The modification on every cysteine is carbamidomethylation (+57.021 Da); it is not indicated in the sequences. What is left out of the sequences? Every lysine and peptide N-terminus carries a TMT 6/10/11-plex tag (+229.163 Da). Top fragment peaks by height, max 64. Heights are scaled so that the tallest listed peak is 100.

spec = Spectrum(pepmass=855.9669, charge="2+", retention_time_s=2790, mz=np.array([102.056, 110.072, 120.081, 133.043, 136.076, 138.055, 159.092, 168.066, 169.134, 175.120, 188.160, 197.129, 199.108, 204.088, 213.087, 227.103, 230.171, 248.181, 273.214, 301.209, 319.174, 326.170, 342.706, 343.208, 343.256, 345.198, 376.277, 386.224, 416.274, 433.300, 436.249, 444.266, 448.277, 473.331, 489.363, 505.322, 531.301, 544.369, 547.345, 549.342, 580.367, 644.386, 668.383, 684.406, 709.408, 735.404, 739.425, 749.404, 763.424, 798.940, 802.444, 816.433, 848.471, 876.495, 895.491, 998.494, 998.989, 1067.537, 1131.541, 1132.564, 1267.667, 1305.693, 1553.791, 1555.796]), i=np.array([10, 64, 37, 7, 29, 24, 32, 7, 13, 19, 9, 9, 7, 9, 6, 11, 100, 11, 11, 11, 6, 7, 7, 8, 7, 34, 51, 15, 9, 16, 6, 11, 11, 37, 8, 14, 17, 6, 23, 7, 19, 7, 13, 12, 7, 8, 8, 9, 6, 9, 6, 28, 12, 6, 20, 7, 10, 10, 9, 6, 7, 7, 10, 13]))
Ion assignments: y1 (376.277) | y2 (433.300) | y3 (580.367) | y4 (709.408) | y5 (895.491) | y7 (1067.537) | y9 (1267.667) | b1 (345.198) | b2 (444.266) | b3 (531.301) | b4 (644.386) | b6 (816.433) | b8 (1131.541) | a2 (416.274) | E immonium (102.056) | F immonium (120.081) | W immonium (159.092) | cleaved tag (230.171)
ID: DVSLGDWEFGK, probability 0.90
Mods: only the fixed ones
Theoretical neutral mass: 1709.9030 Da
Precursor mass error: +9.5 ppm
Share of listed intensity explained: 44%
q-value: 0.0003
Protein: 182 kDa tankyrase-1-binding protein (TNKS1BP1, Q9C0C2)
Location: 880-890
Stretches of unproven order: G5-D6

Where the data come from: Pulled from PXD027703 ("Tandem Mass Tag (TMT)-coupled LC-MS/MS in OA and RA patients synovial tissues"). Origin (species): Homo sapiens. The sample: run type: fraction series; material: synovial tissue; mixed groups: rheumatoid arthritis pools and osteoarthritis pools; extract: high pH reversed-phase peptide fraction. enzyme=trypsin. The instrument was Q Exactive, and the fragmentation method was HCD.